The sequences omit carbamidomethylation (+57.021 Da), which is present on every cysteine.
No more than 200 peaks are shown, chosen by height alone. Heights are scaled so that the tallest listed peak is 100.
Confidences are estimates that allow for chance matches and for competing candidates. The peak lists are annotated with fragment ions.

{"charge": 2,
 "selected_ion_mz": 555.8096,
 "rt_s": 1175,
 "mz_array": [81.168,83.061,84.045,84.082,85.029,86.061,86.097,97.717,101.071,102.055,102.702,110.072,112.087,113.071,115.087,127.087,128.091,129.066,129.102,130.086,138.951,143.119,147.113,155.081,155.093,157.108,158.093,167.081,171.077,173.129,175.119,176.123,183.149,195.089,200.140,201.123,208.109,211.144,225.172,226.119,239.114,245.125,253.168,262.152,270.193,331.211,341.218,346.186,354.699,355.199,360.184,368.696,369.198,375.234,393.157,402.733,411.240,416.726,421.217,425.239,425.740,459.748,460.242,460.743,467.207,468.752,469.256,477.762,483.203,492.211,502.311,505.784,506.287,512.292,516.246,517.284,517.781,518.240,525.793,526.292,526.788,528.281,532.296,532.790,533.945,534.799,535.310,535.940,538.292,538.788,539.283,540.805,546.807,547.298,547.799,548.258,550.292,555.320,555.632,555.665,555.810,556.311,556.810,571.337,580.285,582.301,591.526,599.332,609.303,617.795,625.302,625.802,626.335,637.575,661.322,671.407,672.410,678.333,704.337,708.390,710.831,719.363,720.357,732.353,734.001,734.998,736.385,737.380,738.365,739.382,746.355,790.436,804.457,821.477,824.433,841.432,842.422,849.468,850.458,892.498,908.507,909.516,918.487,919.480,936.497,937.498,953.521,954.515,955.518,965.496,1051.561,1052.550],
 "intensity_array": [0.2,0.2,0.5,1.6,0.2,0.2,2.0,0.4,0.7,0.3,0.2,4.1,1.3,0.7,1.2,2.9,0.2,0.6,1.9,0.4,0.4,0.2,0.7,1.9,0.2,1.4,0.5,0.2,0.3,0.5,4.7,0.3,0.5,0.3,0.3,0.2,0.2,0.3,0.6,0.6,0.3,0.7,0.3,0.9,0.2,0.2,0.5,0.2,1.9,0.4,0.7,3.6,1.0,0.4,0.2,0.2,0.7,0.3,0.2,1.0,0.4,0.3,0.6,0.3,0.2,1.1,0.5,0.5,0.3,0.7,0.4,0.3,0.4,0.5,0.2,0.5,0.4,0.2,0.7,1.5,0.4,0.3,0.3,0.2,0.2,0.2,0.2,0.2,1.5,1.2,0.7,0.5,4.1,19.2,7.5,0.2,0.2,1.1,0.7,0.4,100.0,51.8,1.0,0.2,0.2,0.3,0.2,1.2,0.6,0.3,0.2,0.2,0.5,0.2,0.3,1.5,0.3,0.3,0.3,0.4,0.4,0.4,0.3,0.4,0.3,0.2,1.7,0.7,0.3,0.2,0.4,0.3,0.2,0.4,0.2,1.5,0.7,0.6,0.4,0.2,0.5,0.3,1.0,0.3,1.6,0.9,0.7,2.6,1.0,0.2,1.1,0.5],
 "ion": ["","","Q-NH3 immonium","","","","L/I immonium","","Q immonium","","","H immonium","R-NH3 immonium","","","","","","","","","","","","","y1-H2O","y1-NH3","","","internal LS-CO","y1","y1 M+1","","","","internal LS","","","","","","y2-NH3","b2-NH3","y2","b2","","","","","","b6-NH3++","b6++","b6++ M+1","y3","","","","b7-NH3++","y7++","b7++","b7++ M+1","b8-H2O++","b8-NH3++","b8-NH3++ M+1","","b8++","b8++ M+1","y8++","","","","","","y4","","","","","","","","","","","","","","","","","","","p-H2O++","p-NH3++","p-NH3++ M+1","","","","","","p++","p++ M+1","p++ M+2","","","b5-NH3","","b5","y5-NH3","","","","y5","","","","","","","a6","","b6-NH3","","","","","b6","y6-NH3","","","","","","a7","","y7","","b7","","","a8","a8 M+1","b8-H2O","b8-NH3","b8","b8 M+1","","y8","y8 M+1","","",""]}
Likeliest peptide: RLSQNHISR
Confidence: very strong
Next best: none found
Modified residues: none
Calculated monoisotopic mass: 1109.6054 Da
Precursor error: -0.7 ppm
Explained intensity: 83%
Cleavages seen: 7 of 8
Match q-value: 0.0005
Protein: Prolargin (PRELP, P51888)
Position in protein: 177-185
Order not shown by the fragments: S3-Q4

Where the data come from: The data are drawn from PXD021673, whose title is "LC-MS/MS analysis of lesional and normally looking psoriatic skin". This one is from Homo sapiens. Recorded for this sample: material: healthy skin; clinical group: healthy volunteer. Proteins were cut into peptides with trypsin. Fragmentation by HCD; spectra measured on Q Exactive.